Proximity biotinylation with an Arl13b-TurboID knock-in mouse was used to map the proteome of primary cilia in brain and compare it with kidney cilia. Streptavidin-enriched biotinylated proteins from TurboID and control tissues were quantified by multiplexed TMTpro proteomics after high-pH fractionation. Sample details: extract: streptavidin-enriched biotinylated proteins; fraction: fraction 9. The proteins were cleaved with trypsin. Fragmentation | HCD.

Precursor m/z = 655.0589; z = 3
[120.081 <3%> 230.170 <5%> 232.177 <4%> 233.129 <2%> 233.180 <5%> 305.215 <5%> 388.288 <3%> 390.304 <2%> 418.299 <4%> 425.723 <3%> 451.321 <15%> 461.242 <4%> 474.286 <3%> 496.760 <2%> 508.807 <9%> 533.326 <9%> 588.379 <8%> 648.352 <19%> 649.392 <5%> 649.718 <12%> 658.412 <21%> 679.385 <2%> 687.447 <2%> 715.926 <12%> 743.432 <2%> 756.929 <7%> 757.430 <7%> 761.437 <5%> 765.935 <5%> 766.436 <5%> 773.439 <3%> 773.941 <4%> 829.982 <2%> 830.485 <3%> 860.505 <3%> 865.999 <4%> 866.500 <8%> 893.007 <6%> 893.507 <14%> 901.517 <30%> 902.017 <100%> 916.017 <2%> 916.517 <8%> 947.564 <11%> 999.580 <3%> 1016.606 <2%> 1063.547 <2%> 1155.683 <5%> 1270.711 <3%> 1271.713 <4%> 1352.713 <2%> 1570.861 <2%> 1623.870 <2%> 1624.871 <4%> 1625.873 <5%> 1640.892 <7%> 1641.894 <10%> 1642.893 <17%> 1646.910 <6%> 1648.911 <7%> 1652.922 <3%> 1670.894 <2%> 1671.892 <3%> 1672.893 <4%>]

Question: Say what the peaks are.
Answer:
451.32 → y1 +K[+304.2071]
588.38 → y2 +H
687.45 → y3 +V
947.56 → y5 +PY
474.29 → y5++
658.41 → y8++ +LVR
715.93 → y9++ +D
773.44 → y10++ +D
418.30 → b1 +[+304.2071]-L
533.33 → b2 +D
648.35 → b3 +D
761.44 → b4 +L
860.51 → b5 +V
1016.61 → b6 +R
508.81 → b6++
756.93 → b10++
743.43 → b4-H2O
999.58 → b6-NH3
390.30 → a1
305.22 → cleaved tag
757.43 → b10++ isotope
773.94 → y10++ isotope

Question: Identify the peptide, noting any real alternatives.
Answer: [+304.2071]-LDDLVRPYVHK[+304.2071]
Confidence: 99%
Alternatives: none found